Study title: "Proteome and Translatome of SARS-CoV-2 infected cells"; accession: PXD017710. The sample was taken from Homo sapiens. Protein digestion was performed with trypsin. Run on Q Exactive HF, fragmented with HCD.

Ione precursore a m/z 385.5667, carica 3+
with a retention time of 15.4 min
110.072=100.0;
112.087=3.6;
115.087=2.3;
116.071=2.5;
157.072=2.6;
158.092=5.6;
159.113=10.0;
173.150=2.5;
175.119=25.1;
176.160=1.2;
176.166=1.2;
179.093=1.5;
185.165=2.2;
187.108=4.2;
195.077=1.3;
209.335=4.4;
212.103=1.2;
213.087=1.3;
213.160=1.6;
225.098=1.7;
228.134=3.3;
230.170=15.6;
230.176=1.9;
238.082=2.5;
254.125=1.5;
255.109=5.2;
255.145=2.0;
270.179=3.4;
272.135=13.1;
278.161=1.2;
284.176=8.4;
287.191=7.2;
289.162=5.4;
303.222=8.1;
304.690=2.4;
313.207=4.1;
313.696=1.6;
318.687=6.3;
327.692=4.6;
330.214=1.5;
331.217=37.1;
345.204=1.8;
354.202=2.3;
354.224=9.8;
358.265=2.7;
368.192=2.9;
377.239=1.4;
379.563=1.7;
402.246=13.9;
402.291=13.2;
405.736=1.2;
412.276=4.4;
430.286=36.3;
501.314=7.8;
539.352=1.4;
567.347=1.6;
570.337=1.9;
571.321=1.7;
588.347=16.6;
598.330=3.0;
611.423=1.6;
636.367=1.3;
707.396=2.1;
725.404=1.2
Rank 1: (+229.16)-TVHSVINR, fairly high, 95%
Calculated monoisotopic mass: 1153.6770 Da
Assigned peaks: 175.119: y(1) | 289.162: y(2) | 402.246: y(3) | 501.314: y(4) | 588.347: y(5) | 725.404: y(6) | 331.217: b(1) | 430.286: b(2) | 567.347: b(3) | 284.176: b(3)^2 | 327.692: b(4)^2 | 158.092: y(1)-NH3 | 272.135: y(2)-NH3 | 570.337: y(5)-H2O | 571.321: y(5)-NH3 | 707.396: y(6)-H2O | 354.202: y(6)-H2O^2 | 412.276: b(2)-H2O | 636.367: b(4)-H2O | 318.687: b(4)-H2O^2 | 303.222: a(1) | 402.291: a(2) | 539.352: a(3) | 379.563: parent-H2O^3 | 159.113: internal SV-CO | 185.165: internal VI-CO | 187.108: internal SV | 213.160: internal VI | 225.098: internal HS | 228.134: internal IN | 110.072: Imm-H | 112.087: Imm-R-NH3 | 230.170: cleaved tag